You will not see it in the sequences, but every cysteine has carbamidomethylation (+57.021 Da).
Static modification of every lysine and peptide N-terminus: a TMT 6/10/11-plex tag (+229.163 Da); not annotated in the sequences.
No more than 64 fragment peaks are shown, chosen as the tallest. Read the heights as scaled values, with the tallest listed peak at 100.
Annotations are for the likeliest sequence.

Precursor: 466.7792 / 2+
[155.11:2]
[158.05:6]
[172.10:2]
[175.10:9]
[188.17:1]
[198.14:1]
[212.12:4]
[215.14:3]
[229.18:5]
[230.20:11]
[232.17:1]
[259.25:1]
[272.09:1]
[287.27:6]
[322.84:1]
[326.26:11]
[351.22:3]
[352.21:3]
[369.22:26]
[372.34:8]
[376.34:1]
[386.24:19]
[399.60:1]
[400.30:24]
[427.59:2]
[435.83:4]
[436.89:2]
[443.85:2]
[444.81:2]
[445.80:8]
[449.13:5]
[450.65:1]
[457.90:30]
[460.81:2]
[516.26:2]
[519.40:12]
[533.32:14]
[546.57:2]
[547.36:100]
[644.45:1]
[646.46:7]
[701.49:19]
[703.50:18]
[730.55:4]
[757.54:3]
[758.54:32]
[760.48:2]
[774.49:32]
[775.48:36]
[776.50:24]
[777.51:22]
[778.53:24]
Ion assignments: 175.10 y1 | 232.17 y2 | 386.24 y4 | 533.32 y5 | 646.46 y6 | 287.27 b1 | 400.30 b2 | 547.36 b3 | 644.45 b4 | 701.49 b5 | 758.54 b6 | 158.05 y1-NH3 | 215.14 y2-NH3 | 369.22 y4-NH3 | 516.26 y5-NH3 | 372.34 a2 | 519.40 a3 | 730.55 a6 | 457.90 precursor-H2O++
Putative peptide: GLFPGGR - 99%
Mods: only the fixed ones | Molecular formula: C40[13C]4H70N11[15N]O10 | Calculated mass: 931.5442 Da | Mass error: -0.4 ppm | Bonds covered: 6 of 6 | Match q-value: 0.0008 | Source protein: Integrin alpha-L (ITGAL, P20701) | Species: Homo sapiens | Measured neutral mass: 931.544 Da

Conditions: The biological material was derived from Homo sapiens. Sample conditions: run type: fraction series; strain: Jurkat; material: cells; health: T-cell acute lymphoblastic leukemia cell line; time: 4 hours; tmt channels: vehicle (DMSO) x3, ALV1 1 µM, ALV2 1 µM; fraction: 13. Proteins were cut into peptides with trypsin. Mass spectrometer Orbitrap Fusion Lumos, fragmentation CID. Fragments were measured at unit resolution, so match them within 0.5 m/z.